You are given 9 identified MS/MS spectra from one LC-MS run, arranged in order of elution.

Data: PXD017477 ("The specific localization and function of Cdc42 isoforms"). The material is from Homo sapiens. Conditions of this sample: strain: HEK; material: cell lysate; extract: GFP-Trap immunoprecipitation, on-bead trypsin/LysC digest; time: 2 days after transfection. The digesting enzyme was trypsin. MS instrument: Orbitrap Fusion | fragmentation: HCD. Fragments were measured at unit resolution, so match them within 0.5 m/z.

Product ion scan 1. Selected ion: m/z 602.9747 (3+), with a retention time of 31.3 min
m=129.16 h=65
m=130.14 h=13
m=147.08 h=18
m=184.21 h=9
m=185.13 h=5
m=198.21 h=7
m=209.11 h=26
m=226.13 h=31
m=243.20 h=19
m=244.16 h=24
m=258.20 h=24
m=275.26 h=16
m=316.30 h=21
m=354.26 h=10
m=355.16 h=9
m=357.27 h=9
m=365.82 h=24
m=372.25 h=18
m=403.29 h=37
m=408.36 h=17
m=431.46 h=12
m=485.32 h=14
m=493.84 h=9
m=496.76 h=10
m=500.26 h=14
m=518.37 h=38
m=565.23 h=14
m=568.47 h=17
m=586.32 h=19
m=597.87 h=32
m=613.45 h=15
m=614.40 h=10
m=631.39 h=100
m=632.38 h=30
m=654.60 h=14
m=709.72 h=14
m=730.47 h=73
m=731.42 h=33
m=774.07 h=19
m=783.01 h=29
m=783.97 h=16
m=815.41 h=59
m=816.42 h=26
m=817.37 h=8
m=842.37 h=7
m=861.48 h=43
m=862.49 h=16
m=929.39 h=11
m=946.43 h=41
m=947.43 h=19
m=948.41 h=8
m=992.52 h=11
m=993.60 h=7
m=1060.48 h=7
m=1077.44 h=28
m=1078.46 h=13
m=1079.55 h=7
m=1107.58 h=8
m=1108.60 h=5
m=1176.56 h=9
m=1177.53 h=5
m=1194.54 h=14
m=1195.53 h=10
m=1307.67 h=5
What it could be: {"NKEQLSDMMVLDKQK": "very strong, 99%"}
Chemical formula: C75H131N21O26S2
Monoisotopic mass: 1805.9016 Da
Matched peaks:
631.39 y5+
730.47 y6+
129.16 y1-H2O+
815.41 b7+
861.48 y7+
946.43 b8+
518.37 y4+
403.29 y3+
731.42 y6+ 13C
597.87 y10++
226.13 b2-NH3+
632.38 y5+ 13C
783.01 y13++
1077.44 b9+
816.42 b7+ 13C
365.82 y6++
258.20 y2-NH3+
316.30 y5++
947.43 b8+ 13C
774.07 y13-H2O++
243.20 b2+
372.25 b3+
147.08 y1+
408.36 b7++
862.49 y7+ 13C
275.26 y2+
613.45 b5+
1194.54 y10+
565.23 y14+++
654.60 y11++
500.26 b4+
1078.46 b9+ 13C
431.46 y7++
929.39 b8-NH3+
992.52 y8+
1195.53 y10+ 13C
496.76 y8++
354.26 b3-H2O+
1176.56 b10+
1107.58 y9+
993.60 y8+ 13C
1060.48 b9-NH3+
1307.67 y11+
1108.60 y9+ 13C

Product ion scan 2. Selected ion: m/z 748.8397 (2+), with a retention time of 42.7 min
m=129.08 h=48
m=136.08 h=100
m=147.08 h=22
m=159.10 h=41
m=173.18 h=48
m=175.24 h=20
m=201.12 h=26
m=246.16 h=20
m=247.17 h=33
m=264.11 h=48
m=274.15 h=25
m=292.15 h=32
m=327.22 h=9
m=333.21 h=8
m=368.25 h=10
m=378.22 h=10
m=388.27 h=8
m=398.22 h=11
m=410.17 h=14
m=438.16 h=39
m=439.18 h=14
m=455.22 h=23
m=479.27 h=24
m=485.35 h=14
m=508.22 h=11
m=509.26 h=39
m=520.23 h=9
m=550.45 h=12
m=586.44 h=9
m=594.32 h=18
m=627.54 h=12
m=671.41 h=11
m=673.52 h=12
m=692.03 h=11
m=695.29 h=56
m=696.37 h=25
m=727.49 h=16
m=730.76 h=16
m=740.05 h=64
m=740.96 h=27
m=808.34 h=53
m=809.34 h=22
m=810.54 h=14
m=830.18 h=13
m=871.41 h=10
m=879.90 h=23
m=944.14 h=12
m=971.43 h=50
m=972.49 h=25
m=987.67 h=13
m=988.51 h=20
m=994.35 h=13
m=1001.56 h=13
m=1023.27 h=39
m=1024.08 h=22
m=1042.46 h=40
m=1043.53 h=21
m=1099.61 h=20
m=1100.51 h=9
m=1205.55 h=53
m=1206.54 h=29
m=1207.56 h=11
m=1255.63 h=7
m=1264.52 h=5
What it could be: {"QYYAYLTDTQCK": "strong, 90%"}
Matched peaks:
136.08 imm. Y
740.05 precursor-H2O++
695.29 y6+
808.34 y7+
1205.55 y10+
971.43 y8+
264.11 a2+
129.08 y1-H2O+
1042.46 y9+
509.26 b4-NH3+
438.16 b3-NH3+
292.15 b2+
1206.54 y10+ 13C
972.49 y8+ 13C
274.15 b2-H2O+
696.37 y6+ 13C
479.27 y4+
455.22 b3+
147.08 y1+
809.34 y7+ 13C
1043.53 y9+ 13C
594.32 y5+
439.18 b3-NH3+ 13C
508.22 b4-H2O+
378.22 y3+

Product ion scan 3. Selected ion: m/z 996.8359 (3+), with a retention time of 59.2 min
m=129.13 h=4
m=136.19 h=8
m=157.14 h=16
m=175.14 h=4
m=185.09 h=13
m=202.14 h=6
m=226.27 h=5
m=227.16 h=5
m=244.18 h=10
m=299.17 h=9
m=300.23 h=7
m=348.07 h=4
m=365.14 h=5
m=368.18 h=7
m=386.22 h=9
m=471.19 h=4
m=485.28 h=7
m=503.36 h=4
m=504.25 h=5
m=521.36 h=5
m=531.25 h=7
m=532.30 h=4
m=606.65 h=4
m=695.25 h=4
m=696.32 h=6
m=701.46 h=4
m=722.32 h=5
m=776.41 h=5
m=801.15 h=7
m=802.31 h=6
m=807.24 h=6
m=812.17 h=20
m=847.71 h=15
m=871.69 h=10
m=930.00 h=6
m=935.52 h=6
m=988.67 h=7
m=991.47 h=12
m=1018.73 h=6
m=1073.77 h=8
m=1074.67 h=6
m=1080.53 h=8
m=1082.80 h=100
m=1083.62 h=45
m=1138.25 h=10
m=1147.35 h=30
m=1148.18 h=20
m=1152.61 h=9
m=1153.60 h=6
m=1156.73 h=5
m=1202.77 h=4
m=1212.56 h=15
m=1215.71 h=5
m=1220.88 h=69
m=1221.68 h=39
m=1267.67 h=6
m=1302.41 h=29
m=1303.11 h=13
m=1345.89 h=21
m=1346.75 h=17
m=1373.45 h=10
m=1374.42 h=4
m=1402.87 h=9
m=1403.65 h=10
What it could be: {"ALNSYFEPPVEESALERRPETISEPK": "strong, 90%"}
Chemical formula: C132H206N34O45
Monoisotopic mass: 2987.4876 Da
Matched peaks:
1082.80 y19++
1220.88 y21++
1147.35 y20++
1302.41 y22++
1345.89 y23++
157.14 a2+
1212.56 y10+
185.09 b2+
244.18 y2+
1138.25 y20-H2O++
871.69 y15++
1373.45 b24++
386.22 b4+
299.17 b3+
1402.87 y24++
1073.77 y19-H2O++
136.19 imm. Y
368.18 b4-H2O+
531.25 b5-H2O+
696.32 b6+
129.13 y1-H2O+

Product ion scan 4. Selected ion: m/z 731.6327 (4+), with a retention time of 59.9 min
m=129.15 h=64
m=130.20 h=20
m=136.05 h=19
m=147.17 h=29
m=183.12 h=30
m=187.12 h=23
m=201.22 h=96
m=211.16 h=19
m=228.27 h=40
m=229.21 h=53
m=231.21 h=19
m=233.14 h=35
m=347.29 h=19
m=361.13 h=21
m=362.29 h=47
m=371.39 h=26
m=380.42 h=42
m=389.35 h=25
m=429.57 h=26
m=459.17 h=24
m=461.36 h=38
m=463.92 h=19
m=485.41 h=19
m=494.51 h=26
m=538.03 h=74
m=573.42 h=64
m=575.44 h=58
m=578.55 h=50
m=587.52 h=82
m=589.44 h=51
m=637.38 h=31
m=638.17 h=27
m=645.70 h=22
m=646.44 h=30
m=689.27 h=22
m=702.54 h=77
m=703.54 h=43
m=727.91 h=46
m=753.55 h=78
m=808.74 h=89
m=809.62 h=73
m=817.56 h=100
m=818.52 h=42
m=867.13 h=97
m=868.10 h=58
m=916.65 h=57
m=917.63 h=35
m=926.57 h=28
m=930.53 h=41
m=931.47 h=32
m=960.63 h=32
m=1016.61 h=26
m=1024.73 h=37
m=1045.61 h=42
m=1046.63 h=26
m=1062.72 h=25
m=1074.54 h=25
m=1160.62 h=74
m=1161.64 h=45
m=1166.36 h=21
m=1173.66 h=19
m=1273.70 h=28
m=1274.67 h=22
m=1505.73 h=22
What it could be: {"EVVKHPSVESVVQCEIDEDVIQVSKK": "strong, 90%"}
Matched peaks:
817.56 y14++
867.13 y15++
201.22 a2+
753.55 y13++
702.54 y6+
1160.62 y10+
129.15 y1-H2O+
575.44 b5-H2O+
916.65 y8+
229.21 b2+
589.44 y5+
578.55 y15+++
362.29 y3+
1161.64 y10+ 13C
703.54 y6+ 13C
1045.61 y9+
461.36 y4+
1024.73 y18++
917.63 y8+ 13C
637.38 y11++
147.17 y1+
1273.70 y11+ or b12-NH3+
1046.63 y9+ 13C
494.51 b9-H2O++
1074.54 b10-H2O+ or y19++
389.35 b7++
459.17 y8++
1505.73 y13+
1166.36 y21++
1173.66 b11-H2O+
231.21 y4++
211.16 b2-H2O+

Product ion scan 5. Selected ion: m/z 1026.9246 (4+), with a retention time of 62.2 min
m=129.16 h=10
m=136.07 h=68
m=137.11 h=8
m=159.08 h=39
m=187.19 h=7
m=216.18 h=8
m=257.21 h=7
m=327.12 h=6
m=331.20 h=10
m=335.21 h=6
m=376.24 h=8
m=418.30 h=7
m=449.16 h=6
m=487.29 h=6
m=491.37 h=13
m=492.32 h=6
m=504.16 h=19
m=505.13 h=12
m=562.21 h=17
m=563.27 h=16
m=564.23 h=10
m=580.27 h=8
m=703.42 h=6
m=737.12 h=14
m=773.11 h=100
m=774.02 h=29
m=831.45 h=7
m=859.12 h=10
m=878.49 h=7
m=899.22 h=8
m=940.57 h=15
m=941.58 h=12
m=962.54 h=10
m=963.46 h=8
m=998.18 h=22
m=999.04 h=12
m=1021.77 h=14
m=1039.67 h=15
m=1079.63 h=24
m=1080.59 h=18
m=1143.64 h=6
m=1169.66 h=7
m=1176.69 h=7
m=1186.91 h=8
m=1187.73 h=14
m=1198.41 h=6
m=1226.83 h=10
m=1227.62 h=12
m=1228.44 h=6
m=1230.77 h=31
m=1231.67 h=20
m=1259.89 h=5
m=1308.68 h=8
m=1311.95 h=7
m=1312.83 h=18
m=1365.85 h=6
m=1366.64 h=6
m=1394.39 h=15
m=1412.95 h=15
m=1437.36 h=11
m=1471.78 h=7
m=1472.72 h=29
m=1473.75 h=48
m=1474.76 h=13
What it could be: {"SGWSSQSDYYASYYSSQYDYGDPGHWDRYHYSAR": "strong, 90%"}
Chemical formula: C185H234N48O61
Monoisotopic mass: 4103.6684 Da
Matched peaks:
773.11 y12++
136.07 imm. Y
159.08 imm. W
1230.77 y20++
1472.72 y24++
1079.63 y17++
998.18 y16++ or b9+
940.57 y15++
1437.36 y23++
859.12 y14++
331.20 b3+
1186.91 y19++
418.30 b4+
1311.95 y21++
1143.64 y18++
487.29 b5-H2O+

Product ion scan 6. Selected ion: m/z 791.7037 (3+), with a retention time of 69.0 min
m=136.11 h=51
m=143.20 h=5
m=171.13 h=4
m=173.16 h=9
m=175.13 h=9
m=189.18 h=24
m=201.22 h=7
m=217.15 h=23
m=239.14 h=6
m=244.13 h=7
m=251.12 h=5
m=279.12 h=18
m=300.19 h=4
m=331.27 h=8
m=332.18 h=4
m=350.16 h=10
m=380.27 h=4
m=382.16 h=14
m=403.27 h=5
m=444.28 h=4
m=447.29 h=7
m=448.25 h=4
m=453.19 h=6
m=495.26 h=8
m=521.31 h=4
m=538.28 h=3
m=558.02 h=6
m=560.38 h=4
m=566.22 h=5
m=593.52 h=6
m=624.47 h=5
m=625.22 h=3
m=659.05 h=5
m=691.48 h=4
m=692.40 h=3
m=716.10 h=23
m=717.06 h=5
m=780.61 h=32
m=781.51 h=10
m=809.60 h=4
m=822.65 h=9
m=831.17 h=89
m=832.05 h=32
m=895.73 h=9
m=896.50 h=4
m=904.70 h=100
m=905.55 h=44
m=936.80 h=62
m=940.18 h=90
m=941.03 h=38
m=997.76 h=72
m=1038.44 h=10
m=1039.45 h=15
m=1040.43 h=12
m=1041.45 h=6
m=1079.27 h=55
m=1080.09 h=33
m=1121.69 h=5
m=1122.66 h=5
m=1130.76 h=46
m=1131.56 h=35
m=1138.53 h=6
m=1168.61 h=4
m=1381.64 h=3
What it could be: {"LCYDAFTENMAGENQLLERR": "strong, 90%"}
Matched peaks:
904.70 y15++
940.18 y16++
831.17 y14++
997.76 y17++
1079.27 y18++
136.11 imm. Y
1130.76 y19++
780.61 y13++ or b14++
189.18 a2+
716.10 y12++
217.15 b2+
1039.45 b9-H2O+ or y8-H2O+
175.13 y1+
895.73 y15-H2O++
495.26 b4+
331.27 y2+
558.02 y9++
593.52 y10++
566.22 b5+
1121.69 y19-H2O++
380.27 b3+
1168.61 y10-NH3+
538.28 a5+

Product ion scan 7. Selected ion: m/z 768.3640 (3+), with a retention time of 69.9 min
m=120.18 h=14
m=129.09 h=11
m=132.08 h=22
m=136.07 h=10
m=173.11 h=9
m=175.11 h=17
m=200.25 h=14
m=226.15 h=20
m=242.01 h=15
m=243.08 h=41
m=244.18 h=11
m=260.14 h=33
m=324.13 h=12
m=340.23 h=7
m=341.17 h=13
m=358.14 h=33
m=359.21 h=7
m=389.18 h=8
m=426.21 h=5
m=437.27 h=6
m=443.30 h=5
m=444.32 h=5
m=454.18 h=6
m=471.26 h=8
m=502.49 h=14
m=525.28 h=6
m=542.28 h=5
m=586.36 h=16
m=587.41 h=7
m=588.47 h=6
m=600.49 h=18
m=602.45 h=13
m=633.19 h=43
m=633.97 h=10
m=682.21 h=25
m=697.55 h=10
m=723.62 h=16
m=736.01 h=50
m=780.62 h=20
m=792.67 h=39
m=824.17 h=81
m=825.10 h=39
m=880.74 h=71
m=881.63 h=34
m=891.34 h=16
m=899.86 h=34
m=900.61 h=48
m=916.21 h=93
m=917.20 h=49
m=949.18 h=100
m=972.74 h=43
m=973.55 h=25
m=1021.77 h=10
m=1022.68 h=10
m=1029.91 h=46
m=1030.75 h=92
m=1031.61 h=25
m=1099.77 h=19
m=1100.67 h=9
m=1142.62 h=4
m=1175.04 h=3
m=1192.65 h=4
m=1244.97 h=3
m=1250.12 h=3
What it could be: {"ATGEAGMPQGEMLGKQEPQTSR": "strong, 90%"}
Chemical formula: C93H155N29O35S2
Monoisotopic mass: 2302.0682 Da
Matched peaks:
1030.75 y9+
900.61 b10+
1031.61 y9+ 13C
132.08 y2++
175.11 y1+
1021.77 b20++
697.55 b8-H2O+
173.11 b2+
1142.62 b12-H2O+

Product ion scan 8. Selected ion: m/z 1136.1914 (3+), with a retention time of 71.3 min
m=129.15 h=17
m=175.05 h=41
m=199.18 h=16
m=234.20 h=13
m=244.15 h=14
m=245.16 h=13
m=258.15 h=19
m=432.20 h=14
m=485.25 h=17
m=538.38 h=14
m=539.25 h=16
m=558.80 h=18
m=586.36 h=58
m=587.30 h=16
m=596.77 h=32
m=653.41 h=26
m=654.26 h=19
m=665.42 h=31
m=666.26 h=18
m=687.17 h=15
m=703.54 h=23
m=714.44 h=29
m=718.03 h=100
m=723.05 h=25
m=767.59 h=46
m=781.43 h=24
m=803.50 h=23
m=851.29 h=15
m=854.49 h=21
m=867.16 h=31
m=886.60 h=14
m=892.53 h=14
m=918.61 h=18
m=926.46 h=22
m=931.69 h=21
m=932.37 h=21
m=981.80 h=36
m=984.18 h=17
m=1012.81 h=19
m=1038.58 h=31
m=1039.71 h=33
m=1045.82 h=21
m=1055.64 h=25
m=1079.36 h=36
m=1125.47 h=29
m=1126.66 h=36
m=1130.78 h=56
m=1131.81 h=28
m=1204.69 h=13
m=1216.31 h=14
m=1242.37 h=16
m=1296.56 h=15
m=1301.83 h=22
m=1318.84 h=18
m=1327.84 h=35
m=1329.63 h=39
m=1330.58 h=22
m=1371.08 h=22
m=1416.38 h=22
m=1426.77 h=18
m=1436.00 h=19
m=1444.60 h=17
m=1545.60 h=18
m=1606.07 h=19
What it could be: {"NENVDRHVDLLEVAQETDGFSGSDLKEMCR": "strong, 90%"}
Matched peaks:
718.03 b12++
767.59 b13++
175.05 y1+
1329.63 y12+
1079.36 b9+
981.80 b17++
1039.71 b18++
596.77 b10++
1038.58 y9+
665.42 y12++
867.16 b15++
1125.47 y10+
653.41 b11++
723.05 y13++
1330.58 y12+ 13C
1371.08 b25++
931.69 b16++
1545.60 y14+
1444.60 y13+
984.18 y26+++
244.15 b2+
538.38 y4+
1204.69 b22-H2O++

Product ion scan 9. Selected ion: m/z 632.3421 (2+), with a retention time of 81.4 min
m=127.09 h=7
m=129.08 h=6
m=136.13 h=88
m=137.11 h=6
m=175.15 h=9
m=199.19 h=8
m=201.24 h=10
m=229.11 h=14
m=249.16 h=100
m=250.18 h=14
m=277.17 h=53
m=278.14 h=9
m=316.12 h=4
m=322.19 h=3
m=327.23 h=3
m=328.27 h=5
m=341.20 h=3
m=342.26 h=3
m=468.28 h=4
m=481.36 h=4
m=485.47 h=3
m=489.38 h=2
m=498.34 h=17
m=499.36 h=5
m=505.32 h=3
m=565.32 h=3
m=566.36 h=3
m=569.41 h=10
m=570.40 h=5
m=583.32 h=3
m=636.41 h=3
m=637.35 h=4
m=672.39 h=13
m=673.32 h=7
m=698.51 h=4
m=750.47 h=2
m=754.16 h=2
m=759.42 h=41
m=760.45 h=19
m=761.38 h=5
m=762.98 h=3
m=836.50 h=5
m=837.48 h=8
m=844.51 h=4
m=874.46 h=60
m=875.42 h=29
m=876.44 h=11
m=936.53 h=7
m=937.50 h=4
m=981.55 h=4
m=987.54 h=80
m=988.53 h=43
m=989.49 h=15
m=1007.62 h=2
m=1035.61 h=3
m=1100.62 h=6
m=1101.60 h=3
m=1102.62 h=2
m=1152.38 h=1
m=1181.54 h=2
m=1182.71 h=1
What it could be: {"YLLDSCAPLLR": "strong, 90%"}
Matched peaks:
249.16 a2+
987.54 y9+
874.46 y8+
277.17 b2+
988.53 y9+ 13C
759.42 y7+
875.42 y8+ 13C
760.45 y7+ 13C
498.34 y4+
672.39 y6+
569.41 y5+
175.15 y1+
673.32 y6+ 13C
1100.62 y10+
570.40 y5+ 13C
499.36 y4+ 13C
481.36 y4-NH3+
1101.60 y10+ 13C
505.32 b4+